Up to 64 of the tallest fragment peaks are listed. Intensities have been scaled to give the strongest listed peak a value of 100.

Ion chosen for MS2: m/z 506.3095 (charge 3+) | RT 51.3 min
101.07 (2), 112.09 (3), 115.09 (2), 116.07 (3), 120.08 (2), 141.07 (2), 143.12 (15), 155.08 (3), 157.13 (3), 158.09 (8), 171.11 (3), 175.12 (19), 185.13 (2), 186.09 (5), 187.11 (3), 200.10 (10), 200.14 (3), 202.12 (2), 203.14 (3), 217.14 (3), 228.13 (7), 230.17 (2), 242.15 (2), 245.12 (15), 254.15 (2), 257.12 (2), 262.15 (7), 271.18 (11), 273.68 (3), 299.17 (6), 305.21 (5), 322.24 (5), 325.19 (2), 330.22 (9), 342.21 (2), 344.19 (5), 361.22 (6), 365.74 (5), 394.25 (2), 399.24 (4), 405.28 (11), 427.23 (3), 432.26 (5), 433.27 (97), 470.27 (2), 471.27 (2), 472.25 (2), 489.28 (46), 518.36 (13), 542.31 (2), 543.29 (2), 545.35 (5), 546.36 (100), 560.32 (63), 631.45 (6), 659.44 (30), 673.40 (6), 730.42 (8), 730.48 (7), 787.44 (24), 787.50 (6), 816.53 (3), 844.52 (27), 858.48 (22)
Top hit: [TMTpro]-QLLAGGIAGAVSR
Confidence: secure
PTMs: a TMTpro tag on the N-terminus; Precursor mass error: +0.6 ppm; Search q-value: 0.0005; Protein: Mitochondrial adenyl nucleotide antiporter SLC25A24 (SLC25A24, Q6NUK1); Protein positions: 197-209; Precursor neutral mass: 1515.907 Da
Peak annotations: imm Q (101.07); imm R-NH3 (112.09); GI-CO internal (143.12); LA-CO internal (157.13); y_1-NH3 (158.09); GI internal (171.11); y_1 (175.12); LA internal (185.13); AGG internal (186.09); VS internal (187.11); AGA internal (200.10); GGI internal (228.13); LAG internal (242.15); y_2-NH3 (245.12); y_2 (262.15); LAGG internal (299.17); tag ion (305.21); y_3-NH3 (344.19); y_3 (361.22); a_1 (405.28); y_4 (432.26); b_1 (433.27); y_5-H2O (471.27); y_5-NH3 (472.25); y_5 (489.28); a_2 (518.36); y_6-H2O (542.31); y_6-NH3 (543.29); b_2 (546.36); y_6 (560.32); a_3 (631.45); b_3 (659.44); y_7 (673.40); y_8 (730.42); b_4 (730.48); y_9 (787.44); b_5 (787.50); a_6 (816.53); b_6 (844.52); y_10 (858.48)

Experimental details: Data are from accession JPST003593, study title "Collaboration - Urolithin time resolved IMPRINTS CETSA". The sample material stems from Homo sapiens. Time-resolved IMPRINTS-CETSA was used to profile changes in protein thermal stability and abundance in HEK293 cells treated with urolithin. Cells from three biological replicates treated with DMSO or urolithin for 30 min, 2 h, 6 h and 12 h were heated and multiplexed with TMT16 labels, and each multiplex was fractionated before LC-MS. Sample details: strain: HEK293; material: cells; fraction: 18. Digestion enzyme: trypsin. Instrument and fragmentation method: Q Exactive, HCD.